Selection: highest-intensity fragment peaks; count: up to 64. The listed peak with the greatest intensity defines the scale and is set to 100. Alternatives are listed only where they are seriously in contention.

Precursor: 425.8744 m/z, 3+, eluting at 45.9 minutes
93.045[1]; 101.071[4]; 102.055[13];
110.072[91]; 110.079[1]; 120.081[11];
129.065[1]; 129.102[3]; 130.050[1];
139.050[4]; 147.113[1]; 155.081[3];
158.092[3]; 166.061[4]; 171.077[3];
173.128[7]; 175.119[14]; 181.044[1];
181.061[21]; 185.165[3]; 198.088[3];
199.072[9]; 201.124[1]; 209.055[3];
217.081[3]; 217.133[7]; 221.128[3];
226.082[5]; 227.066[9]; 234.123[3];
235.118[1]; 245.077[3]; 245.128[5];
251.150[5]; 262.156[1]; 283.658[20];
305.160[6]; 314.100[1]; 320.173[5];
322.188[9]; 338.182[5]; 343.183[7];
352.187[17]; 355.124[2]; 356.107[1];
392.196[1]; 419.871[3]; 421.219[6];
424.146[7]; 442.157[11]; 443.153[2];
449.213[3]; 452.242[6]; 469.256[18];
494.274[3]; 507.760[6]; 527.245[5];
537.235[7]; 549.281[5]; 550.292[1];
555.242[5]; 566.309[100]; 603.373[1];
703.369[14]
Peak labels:
101.071  a1
102.055  imm. E
110.072  imm. H
120.081  imm. F
158.092  y1-NH3
173.128  internal SI-CO
175.119  y1
199.072  internal ES-H2O
201.124  internal SI
217.081  internal ES
217.133  internal PF-CO
226.082  b2-H2O
227.066  b2-NH3
235.118  internal HP
245.077  internal DE
245.128  internal PF
251.150  internal IH
283.658  y4++
305.160  y2-NH3
320.173  internal SIH-H2O
322.188  y2
338.182  internal SIH
352.187  y5++
355.124  b3-H2O
356.107  b3-NH3
392.196  internal PFF
419.871  precursor-H2O+++
442.157  b4-H2O
452.242  y7++
469.256  y3
507.760  y8-H2O++
549.281  y4-NH3
555.242  b5-H2O
566.309  y4
703.369  y5
Likeliest peptide: QDESIHPFFR
Confidence in the match: 0.99
Lower-ranked matches: -
Modified residues: none
Formula: C58H82N16O17
Monoisotopic mass: 1274.6044 Da
Precursor mass error: -2.4 ppm
Protein match: Endonuclease (EndoG, Q7JXB9)
Taxon: Drosophila melanogaster
Observed mass: 1274.601 Da

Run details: Sample: Drosophila melanogaster. Sample details: material: flight muscle. Proteins were proteolysed with trypsin. Instrument and fragmentation method: Q Exactive HF, HCD.